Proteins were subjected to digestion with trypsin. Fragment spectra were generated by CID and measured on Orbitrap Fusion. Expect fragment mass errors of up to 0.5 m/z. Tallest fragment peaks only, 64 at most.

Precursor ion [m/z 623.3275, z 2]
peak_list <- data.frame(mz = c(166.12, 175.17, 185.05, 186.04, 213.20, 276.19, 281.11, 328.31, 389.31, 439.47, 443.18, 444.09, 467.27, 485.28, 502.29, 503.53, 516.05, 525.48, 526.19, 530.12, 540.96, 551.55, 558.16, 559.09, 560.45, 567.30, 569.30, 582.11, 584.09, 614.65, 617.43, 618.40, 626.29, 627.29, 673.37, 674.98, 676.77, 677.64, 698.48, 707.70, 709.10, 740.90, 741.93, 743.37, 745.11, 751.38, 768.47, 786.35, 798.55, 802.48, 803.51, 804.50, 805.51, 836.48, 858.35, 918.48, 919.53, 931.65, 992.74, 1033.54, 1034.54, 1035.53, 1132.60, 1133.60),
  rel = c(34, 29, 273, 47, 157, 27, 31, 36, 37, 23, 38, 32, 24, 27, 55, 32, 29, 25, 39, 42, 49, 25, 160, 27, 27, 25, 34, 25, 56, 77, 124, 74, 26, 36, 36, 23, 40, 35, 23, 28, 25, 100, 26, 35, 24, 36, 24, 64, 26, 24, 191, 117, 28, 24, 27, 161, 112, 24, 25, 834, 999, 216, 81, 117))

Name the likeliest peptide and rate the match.
LVDDWDLITR (0.99)

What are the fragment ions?
y1 at 175.17, a2 at 185.05, b2 at 213.20, y2 at 276.19, b3 at 328.31, y3 at 389.31, b4 at 443.18, y4-17 at 485.28, y4 at 502.29, y5 at 617.43, y6-17 at 786.35, y6 at 803.51, y6 iso1 at 804.50, y7 at 918.48, y7 iso1 at 919.53, y8 at 1033.54, y9 at 1132.60

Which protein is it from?
Mortality factor 4-like protein 1 (MORF4L1, Q9UBU8), residues 207 to 216.

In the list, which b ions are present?
b2, b3 and b4.

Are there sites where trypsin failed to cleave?
There are none.